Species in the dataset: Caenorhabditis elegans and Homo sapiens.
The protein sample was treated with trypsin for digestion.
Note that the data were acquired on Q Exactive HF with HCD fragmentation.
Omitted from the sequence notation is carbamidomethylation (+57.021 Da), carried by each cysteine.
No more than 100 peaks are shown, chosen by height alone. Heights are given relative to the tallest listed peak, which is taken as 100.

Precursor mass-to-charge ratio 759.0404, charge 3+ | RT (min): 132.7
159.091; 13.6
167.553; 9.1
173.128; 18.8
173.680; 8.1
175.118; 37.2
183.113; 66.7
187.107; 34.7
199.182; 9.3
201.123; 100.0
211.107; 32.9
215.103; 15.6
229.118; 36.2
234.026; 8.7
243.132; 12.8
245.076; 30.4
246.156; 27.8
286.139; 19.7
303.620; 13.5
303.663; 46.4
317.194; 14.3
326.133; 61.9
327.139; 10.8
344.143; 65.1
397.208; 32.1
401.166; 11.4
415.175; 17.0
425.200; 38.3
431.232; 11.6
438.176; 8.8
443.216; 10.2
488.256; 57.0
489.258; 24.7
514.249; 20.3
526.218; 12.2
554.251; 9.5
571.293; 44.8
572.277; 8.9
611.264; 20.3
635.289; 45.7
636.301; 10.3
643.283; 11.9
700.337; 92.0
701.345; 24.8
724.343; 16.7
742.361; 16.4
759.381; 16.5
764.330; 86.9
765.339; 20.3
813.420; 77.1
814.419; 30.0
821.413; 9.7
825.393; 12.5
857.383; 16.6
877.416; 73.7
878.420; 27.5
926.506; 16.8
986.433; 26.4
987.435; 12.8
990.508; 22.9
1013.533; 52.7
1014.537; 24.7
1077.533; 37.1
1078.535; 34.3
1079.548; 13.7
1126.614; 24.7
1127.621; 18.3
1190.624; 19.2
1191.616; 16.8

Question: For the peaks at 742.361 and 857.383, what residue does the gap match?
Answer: Measured gap 115.022 versus residue mass 115.027: a match to aspartate (D).

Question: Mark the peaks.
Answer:
m/z 175.118: y1 +R
m/z 246.156: y2 +A
m/z 317.194: y3 +A
m/z 431.232: y4 +N
m/z 488.256: y5 +G
m/z 635.289: y6 +M[+15.9949]
m/z 764.330: y7 +E
m/z 877.416: y8 +L
m/z 990.508: y9 +L
m/z 1077.533: y10 +S
m/z 1190.624: y11 +L
m/z 229.118: b2 +EV
m/z 344.143: b3 +D
m/z 443.216: b4 +V
m/z 742.361: b7 +EGL
m/z 857.383: b8 +D
m/z 986.433: b9 +E
m/z 571.293: y6-CH4SO
m/z 700.337: y7-CH4SO
m/z 813.420: y8-CH4SO
m/z 926.506: y9-CH4SO
m/z 1013.533: y10-CH4SO
m/z 1126.614: y11-CH4SO
m/z 211.107: b2-H2O
m/z 326.133: b3-H2O
m/z 425.200: b4-H2O
m/z 554.251: b5-H2O
m/z 611.264: b6-H2O
m/z 724.343: b7-H2O
m/z 201.123: a2
m/z 187.107: internal VD-CO
m/z 215.103: internal VD
m/z 243.132: internal LE
m/z 245.076: internal DE
m/z 286.139: internal VEG
m/z 401.166: internal DVEG
m/z 327.139: b3-H2O isotope
m/z 489.258: y5 isotope
m/z 701.345: y7-CH4SO isotope
m/z 765.339: y7 isotope
m/z 814.419: y8-CH4SO isotope
m/z 878.420: y8 isotope
m/z 987.435: b9 isotope
m/z 1014.537: y10-CH4SO isotope
m/z 1078.535: y10 isotope
m/z 1127.621: y11-CH4SO isotope

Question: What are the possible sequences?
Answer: EVDVEGLDEVLSLLEM[+15.9949]GNAAR
Confidence: 0.99

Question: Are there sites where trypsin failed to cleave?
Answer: Count: 0.

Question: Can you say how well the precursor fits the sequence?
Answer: Compared with the calculated m/z (759.0423), the error amounts to -2.4 ppm.

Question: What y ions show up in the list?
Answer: y1, y2, y3, y4, y5, y6, y7, y8, y9, y10 and y11.